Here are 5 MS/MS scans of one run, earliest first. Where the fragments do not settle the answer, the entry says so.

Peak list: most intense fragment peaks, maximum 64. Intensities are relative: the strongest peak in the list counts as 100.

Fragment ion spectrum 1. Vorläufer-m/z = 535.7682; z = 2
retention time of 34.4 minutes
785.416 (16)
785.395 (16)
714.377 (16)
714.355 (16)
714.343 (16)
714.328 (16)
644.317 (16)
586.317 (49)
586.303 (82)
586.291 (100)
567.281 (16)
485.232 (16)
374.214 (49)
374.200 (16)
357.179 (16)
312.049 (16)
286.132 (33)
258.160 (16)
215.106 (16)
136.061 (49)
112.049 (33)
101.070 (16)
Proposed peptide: ADVAQPDQAR
Posterior probability: 0.75
Not ruled out: nothing close
Measured neutral mass: 1069.522 Da
What each peak is: {"586.29": "y5", "374.21": "y3", "101.07": "immonium Q", "357.18": "b4", "485.23": "b5", "714.36": "y6", "785.40": "y7"}

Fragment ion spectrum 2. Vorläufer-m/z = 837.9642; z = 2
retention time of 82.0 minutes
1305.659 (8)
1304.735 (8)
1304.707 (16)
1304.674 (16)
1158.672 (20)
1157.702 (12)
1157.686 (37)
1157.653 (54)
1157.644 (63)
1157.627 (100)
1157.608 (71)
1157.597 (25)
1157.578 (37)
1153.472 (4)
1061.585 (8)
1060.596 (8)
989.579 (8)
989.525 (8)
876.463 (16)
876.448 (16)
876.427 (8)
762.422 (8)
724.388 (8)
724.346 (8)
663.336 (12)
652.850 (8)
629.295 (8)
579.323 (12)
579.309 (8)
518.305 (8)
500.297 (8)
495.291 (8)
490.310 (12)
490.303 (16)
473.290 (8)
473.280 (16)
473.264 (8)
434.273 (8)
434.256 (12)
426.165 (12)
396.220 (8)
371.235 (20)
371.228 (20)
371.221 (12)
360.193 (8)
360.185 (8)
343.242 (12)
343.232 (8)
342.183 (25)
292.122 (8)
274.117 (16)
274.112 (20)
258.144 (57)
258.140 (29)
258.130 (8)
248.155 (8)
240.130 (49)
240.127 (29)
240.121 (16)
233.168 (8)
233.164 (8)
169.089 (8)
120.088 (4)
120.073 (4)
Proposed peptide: GSLLFPAINVNDSVTK
Posterior probability: 0.90
Not ruled out: nothing close
Mods: none
Calculated monoisotopic mass: 1673.8988 Da
Share of listed intensity explained: 29%
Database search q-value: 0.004
Measured neutral mass: 1673.914 Da
Termini: one end was not made by the enzyme
Order not fixed by the main ion series: G1-L3, P6-A7, N9-V10, N11-D12, S13-K16
What each peak is: {"1157.61": "y11", "258.14": "b3", "240.13": "b3-H2O", "371.23": "b4", "490.30": "a5", "876.45": "y8", "1304.67": "y12", "434.26": "y4", "663.34": "y6", "343.23": "a4", "396.22": "PAIN internal", "495.29": "PAINV internal", "518.31": "b5", "579.31": "y11(2+)", "652.85": "y12(2+)", "989.53": "y9"}

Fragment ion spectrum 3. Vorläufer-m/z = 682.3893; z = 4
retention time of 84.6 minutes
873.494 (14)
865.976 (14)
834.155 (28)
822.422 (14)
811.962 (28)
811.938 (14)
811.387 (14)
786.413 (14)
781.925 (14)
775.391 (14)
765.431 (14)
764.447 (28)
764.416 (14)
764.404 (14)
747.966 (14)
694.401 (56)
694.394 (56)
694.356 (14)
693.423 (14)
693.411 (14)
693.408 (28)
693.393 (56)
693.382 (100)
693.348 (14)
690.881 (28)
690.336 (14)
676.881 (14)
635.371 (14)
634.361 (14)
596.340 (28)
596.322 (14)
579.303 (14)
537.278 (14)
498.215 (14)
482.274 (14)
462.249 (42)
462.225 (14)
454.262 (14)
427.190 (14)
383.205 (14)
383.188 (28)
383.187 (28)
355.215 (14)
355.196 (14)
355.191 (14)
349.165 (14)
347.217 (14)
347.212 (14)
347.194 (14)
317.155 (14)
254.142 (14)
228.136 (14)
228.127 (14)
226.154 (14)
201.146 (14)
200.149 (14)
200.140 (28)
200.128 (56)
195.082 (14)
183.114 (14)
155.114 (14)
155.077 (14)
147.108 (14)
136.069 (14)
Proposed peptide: NLPGVEVTSVDRLNLLQLAPGGHLGR isolated at M+1
Posterior probability: 0.40
Not ruled out: NLPGVEVTSVDRLN[+0.9840]LLQLAPGGHLGR (0.15)
Measured neutral mass: 2725.528 Da (M+1 peak)
What each peak is for the leading candidate: {"693.38": "y7", "200.14": "a2", "690.88": "b13(2+)", "228.14": "b2", "347.19": "y7(2+)", "482.27": "y4", "579.30": "y6-NH3", "596.32": "y6", "764.42": "y8"}

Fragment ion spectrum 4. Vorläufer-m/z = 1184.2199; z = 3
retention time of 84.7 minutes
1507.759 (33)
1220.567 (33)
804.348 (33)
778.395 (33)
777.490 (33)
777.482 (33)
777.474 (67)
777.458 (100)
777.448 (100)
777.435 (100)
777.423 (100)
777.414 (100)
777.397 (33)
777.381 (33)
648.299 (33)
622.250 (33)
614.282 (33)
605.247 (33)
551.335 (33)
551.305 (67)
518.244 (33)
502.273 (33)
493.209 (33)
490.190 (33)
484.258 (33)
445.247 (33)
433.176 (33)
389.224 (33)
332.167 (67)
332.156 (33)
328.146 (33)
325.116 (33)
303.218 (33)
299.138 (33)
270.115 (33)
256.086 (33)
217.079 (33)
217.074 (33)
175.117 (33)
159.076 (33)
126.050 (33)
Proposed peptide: SEGDTPAYLTGEFPGDYGWDTAGLSADPETFKR
Posterior probability: 0.60
Not ruled out: nothing close
Measured neutral mass: 3549.638 Da
What each peak is: {"777.42": "y6", "175.12": "y1", "217.08": "b2", "303.22": "y2", "389.22": "y6(2+)", "490.19": "b5", "551.34": "y4", "1507.76": "y14"}

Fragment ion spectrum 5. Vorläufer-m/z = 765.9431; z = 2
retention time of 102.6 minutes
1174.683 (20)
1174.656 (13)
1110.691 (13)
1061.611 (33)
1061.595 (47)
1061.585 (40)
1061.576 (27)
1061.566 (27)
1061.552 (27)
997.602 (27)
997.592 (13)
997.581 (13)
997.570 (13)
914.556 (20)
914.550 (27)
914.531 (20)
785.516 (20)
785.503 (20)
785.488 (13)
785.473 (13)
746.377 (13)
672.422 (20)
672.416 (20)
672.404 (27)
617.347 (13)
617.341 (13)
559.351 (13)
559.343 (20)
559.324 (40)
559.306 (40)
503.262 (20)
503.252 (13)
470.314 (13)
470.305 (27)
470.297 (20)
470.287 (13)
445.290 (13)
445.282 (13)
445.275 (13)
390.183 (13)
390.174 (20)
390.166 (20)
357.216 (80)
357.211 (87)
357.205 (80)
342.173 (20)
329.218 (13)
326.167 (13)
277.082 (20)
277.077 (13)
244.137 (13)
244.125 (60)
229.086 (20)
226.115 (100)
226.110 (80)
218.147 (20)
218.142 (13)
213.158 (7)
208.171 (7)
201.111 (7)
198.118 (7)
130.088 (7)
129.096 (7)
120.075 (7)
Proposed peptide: [+43.0058]-TVLIM[+15.9949]ELINNIAK
Posterior probability: 0.90
Not ruled out: nothing close
Mods: carbamylation on the N-terminus and oxidation on M5
Calculated monoisotopic mass: 1529.8487 Da
Share of listed intensity explained: 34%
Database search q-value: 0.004
Measured neutral mass: 1529.872 Da
Order not fixed by the main ion series: T1-V2, N10-I11, A12-K13
What each peak is: {"226.12": "b2-H2O", "357.21": "b3", "244.13": "b2", "559.32": "y5", "672.40": "y6", "1061.57": "y9", "218.15": "y2", "390.17": "IM[+15.9949]E internal", "470.30": "b4", "914.53": "y8", "329.22": "a3", "445.28": "y4", "503.25": "LIM[+15.9949]E internal", "617.34": "b5", "746.38": "b6", "785.49": "y7", "997.57": "y9-CH4SO", "1174.66": "y10", "130.09": "y1-NH3"}

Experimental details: The sample is from Chlamydomonas reinhardtii. Phosphoproteomics of Chlamydomonas reinhardtii wild type and phototropin mutant cells to find kinases in the phototropin signaling pathway. Cells were dark acclimated and then exposed to blue light. Proteins were digested with trypsin. The experiment used TripleTOF 5600 as its mass spectrometer.